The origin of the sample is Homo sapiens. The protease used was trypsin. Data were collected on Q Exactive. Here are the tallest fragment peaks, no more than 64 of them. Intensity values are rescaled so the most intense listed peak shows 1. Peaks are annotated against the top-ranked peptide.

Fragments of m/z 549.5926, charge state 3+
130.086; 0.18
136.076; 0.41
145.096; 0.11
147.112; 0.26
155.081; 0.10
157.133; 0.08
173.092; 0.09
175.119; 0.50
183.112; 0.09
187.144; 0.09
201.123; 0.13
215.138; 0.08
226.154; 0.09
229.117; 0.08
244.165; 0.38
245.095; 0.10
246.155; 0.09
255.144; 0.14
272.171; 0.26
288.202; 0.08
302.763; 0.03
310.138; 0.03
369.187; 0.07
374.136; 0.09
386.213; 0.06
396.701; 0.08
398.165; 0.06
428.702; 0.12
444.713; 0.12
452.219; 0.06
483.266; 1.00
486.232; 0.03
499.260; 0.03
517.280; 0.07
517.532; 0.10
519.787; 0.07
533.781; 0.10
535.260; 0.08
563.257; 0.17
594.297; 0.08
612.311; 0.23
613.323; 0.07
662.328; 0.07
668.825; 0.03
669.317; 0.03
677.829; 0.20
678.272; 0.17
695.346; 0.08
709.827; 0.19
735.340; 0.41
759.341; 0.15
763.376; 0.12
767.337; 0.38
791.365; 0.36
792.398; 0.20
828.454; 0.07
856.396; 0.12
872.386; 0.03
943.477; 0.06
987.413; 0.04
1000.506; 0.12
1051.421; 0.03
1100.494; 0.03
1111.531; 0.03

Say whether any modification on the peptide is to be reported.
Yes, it bears deamidation on Q6 and oxidation on M8.

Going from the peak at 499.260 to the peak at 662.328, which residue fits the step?
The step is 163.068; tyrosine (Y) has residue mass 163.063 and matches it.

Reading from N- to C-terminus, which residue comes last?
Arginine, written R.

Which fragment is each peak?
  136.076 imm Y
  175.119 y1
  201.123 a2
  229.117 b2
  245.095 internal PM(+15.99)
  255.144 y2-NH3
  272.171 y2
  369.187 y3-NH3
  374.136 internal Q(+0.98)PM(+15.99)
  386.213 y3
  396.701 y7-CH4SO 2+
  428.702 y7 2+
  444.713 b7 2+
  483.266 y4
  499.260 b4
  563.257 internal NRYQ(+0.98)
  594.297 y5-H2O
  612.311 y5
  662.328 b5
  677.829 y11-CH4SO 2+
  695.346 y6-CH4SO
  709.827 y11 2+
  735.340 y12-CH4SO 2+
  759.341 y6
  763.376 a6
  767.337 y12 2+
  791.365 b6
  792.398 y7-CH4SO
  856.396 y7
  1100.494 b9-CH4SO

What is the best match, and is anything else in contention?
LDNRYQ(+0.98)PM(+15.99)EPNPR (0.98)